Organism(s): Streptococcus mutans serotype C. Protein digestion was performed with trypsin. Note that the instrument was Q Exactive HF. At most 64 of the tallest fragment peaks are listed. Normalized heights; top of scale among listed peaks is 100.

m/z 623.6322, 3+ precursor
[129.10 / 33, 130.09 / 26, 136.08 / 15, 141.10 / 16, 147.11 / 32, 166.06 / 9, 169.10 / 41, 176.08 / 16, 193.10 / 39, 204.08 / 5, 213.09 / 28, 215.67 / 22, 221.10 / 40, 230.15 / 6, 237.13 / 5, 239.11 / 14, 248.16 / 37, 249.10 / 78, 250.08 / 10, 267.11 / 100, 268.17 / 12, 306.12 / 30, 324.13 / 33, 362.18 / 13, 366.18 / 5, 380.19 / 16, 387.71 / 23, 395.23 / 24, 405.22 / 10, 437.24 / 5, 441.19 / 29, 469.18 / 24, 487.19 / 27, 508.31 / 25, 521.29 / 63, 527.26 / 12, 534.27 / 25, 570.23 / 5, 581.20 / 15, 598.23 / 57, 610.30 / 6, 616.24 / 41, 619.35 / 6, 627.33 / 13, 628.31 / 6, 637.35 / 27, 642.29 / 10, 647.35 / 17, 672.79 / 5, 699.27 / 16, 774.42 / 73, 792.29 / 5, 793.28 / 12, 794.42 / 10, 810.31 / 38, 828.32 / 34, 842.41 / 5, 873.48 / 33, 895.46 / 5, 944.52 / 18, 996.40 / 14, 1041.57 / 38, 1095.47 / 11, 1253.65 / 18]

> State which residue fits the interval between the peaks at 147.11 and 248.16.
A residue mass of 101.05, that of threonine (T), matches the observed gap of 101.05.

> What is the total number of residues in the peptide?
16 residues in total.

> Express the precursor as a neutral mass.
From (m/z − 1.00728) × 3 we get 1867.875 Da.

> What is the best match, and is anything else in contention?
EHGYEPDPAVHEIFTK, probability 99%

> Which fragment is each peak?
147.11 y1; 248.16 y2; 395.23 y3; 508.31 y4; 637.35 y5; 774.42 y6; 387.71 y6^2; 873.48 y7; 437.24 y7^2; 944.52 y8; 1041.57 y9; 521.29 y9^2; 1253.65 y11; 627.33 y11^2; 267.11 b2; 324.13 b3; 487.19 b4; 616.24 b5; 828.32 b7; 996.40 b9; 1095.47 b10; 129.10 y1-18; 130.09 y1-17; 230.15 y2-18; 619.35 y5-18; 249.10 b2-18; 306.12 b3-18; 469.18 b4-18; 598.23 b5-18; 810.31 b7-18; 239.11 a2; 141.10 PA-28 internal; 169.10 PA internal; 213.09 PD internal; 237.13 VH internal; 268.17 PAV internal; 362.18 HEI-18 internal; 366.18 VHE internal; 380.19 HEI internal; 405.22 PAVH internal; 527.26 HEIF internal; 534.27 PAVHE internal; 647.35 PAVHEI internal; 136.08 imm Y

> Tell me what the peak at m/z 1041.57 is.
m/z 1041.57 represents y9, namely the last 9 residues (PAVHEIFTK), charge 1+.